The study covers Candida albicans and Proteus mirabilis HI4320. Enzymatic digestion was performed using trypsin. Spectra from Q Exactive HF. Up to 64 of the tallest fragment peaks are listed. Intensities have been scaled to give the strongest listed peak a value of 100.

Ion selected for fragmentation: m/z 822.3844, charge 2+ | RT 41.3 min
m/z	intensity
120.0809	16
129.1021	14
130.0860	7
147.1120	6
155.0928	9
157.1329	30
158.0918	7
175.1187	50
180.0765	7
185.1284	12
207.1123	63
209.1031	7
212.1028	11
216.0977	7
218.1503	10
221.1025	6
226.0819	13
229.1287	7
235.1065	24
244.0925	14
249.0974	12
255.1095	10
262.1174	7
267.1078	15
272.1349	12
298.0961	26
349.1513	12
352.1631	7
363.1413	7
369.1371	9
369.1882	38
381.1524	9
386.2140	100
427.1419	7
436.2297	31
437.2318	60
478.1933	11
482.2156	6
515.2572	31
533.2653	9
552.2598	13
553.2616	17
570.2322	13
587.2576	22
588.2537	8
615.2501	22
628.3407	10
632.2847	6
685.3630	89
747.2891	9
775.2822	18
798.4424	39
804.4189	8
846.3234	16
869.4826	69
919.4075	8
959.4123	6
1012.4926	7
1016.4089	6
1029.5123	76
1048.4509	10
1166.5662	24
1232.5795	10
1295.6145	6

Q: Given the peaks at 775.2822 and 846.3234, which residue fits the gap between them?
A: A difference of 71.0412 is observed; it matches alanine (A), residue mass 71.0371.

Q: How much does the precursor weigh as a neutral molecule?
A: Taking the proton mass 1.00728 off the m/z and then multiplying by 2 gives 1642.754 Da.

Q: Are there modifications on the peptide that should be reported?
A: The answer is yes: carbamidomethylation on C6.

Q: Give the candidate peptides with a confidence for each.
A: SFNEHC(cam)AIGIEPNR (very strong)

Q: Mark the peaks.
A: {"y1+ +R": 175.1187, "y3+ +PN": 386.2140, "y4+ +E": 515.2572, "y5+ +I": 628.3407, "y6+ +G": 685.3630, "y7+ +I": 798.4424, "y8+ +A": 869.4826, "y9+ +C(cam)": 1029.5123, "y10+ +H": 1166.5662, "y11+ +E": 1295.6145, "b2+ +SF": 235.1065, "b3+ +N": 349.1513, "b4+ +E": 478.1933, "b5+ +H": 615.2501, "b6+ +C(cam)": 775.2822, "b7+ +A": 846.3234, "b8+ +I": 959.4123, "y1-NH3+": 158.0918, "y2-NH3+": 272.1349, "y3-NH3+": 369.1882, "y9-NH3+": 1012.4926, "a2+": 207.1123, "a5+": 587.2576, "a6+": 747.2891, "internal AI-CO": 157.1329, "internal AI": 185.1284, "internal PN": 212.1028, "internal NE-CO": 216.0977, "internal NE-H2O": 226.0819, "internal NE": 244.0925, "internal EH-H2O": 249.0974, "internal FN": 262.1174, "internal EH": 267.1078, "internal HC(cam)": 298.0961, "internal NEH-H2O": 363.1413, "internal NEH": 381.1524, "internal EHC(cam)": 427.1419, "internal HC(cam)AI": 482.2156, "Imm-F": 120.0809}

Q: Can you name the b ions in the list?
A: b2, b3, b4, b5, b6, b7 and b8.